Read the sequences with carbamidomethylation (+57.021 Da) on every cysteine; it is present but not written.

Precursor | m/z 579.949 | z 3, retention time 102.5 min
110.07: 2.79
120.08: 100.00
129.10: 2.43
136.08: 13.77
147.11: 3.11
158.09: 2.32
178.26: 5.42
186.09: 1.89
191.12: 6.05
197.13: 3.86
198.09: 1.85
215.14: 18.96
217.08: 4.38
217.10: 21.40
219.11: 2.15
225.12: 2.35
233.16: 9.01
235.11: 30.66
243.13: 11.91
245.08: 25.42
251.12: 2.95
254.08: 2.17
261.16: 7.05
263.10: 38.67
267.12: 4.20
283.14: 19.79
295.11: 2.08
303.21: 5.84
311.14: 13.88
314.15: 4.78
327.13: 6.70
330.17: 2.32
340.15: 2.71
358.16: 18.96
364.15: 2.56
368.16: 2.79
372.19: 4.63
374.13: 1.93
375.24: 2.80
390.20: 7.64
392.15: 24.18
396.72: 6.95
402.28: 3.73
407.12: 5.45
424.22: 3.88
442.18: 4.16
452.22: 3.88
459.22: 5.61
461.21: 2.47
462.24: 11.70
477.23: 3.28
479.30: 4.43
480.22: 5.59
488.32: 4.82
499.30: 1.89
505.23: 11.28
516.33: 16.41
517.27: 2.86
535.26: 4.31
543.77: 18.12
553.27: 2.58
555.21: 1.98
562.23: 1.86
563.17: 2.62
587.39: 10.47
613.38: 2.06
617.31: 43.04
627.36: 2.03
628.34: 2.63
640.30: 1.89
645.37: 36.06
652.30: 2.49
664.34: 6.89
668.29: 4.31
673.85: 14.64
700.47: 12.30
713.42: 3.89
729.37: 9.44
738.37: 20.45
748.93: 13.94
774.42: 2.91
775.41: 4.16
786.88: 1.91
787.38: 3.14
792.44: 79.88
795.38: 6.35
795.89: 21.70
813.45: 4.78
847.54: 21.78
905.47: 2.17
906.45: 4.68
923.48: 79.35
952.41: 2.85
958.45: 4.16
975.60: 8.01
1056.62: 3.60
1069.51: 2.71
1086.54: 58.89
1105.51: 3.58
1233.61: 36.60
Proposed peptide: FDEIFYMFENVRK
Estimated probability: 0.99
Calculated mass: 1736.8232 Da | Bonds covered: 12 of 12 | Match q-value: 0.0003
What each peak is: Imm-F = 120.08 | y1-H2O = 129.10 | Imm-Y = 136.08 | y1 = 147.11 | internal EI-CO = 215.14 | internal DE-CO = 217.08 | internal EI-H2O = 225.12 | internal IF-CO = 233.16 | a2 = 235.11 | internal EI = 243.13 | internal DE = 245.08 | internal IF = 261.16 | b2 = 263.10 | internal YM-CO = 267.12 | internal FY-CO = 283.14 | internal YM = 295.11 | y2 = 303.21 | internal FY = 311.14 | internal DEI-H2O = 340.15 | internal DEI = 358.16 | a3 = 364.15 | internal EIF-H2O = 372.19 | b3-H2O = 374.13 | internal EIF = 390.20 | b3 = 392.15 | y6^2+ = 396.72 | y3 = 402.28 | internal IFY = 424.22 | internal FYM = 442.18 | y7^2+ = 462.24 | a4 = 477.23 | y4-NH3 = 499.30 | b4 = 505.23 | y4 = 516.33 | y8-NH3^2+ = 535.26 | y8^2+ = 543.77 | internal EIFY = 553.27 | y9^2+ = 617.31 | y5-H2O = 627.36 | y5-NH3 = 628.34 | y5 = 645.37 | b5 = 652.30 | y10^2+ = 673.85 | y11-H2O^2+ = 729.37 | y11^2+ = 738.37 | y6-H2O = 774.42 | y6-NH3 = 775.41 | y12-H2O^2+ = 786.88 | y12-H2O^2+ M+1 = 787.38 | y6 = 792.44 | y12^2+ = 795.89 | y7-H2O = 905.47 | y7-NH3 = 906.45 | y7 = 923.48 | y8-NH3 = 1069.51 | y8 = 1086.54 | y9 = 1233.61

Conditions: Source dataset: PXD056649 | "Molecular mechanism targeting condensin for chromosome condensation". Taxonomy: Saccharomyces cerevisiae. Crosslinking mass spectrometry of recombinant budding yeast proteins to map how the shugoshin Sgo1 binds the condensin subunit Ycg1. Full-length Sgo1 with the condensin holo-complex, and an Sgo1 fragment (350-590) with a Ycg1-Brn1 subcomplex, were crosslinked with BS3 or EDC and the crosslinked bands were digested and analysed. The sample: material: recombinant full-length Sgo1 with condensin holo-complex; treatment: BS3 crosslinking; extract: gel band, GluC then trypsin digest. For digestion, trypsin was used. Tandem mass spectra were obtained on Orbitrap Fusion Lumos.